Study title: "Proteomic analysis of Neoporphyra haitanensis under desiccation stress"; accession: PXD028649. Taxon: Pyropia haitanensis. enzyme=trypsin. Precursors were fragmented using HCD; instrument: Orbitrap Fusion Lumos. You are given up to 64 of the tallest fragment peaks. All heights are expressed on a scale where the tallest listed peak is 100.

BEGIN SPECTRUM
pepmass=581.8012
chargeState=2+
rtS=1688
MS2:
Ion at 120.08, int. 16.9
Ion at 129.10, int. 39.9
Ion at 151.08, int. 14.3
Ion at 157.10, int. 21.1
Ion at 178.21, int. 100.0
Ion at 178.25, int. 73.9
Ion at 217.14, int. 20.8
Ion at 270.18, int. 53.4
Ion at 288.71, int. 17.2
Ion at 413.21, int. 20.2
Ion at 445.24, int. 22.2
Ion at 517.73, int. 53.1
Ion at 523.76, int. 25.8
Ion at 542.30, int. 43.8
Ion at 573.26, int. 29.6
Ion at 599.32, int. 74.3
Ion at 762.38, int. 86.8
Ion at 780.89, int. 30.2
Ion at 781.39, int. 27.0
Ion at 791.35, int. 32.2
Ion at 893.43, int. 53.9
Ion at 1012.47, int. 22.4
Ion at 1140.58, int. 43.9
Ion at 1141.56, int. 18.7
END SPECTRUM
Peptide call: GVLMYGPPGSGK [99%]
PTMs: none | Elemental formula: C52H83N13O15S | Calculated mass: 1161.5852 Da | Matched intensity: 42% | From protein: Uncharacterized protein (I4F81_004999, A0ACC3BWU2) | Location: 258-269
Annotated peaks:
445.24,y5
542.30,y6
599.32,y7
762.38,y8
893.43,y9
157.10,b2
270.18,b3
129.10,a2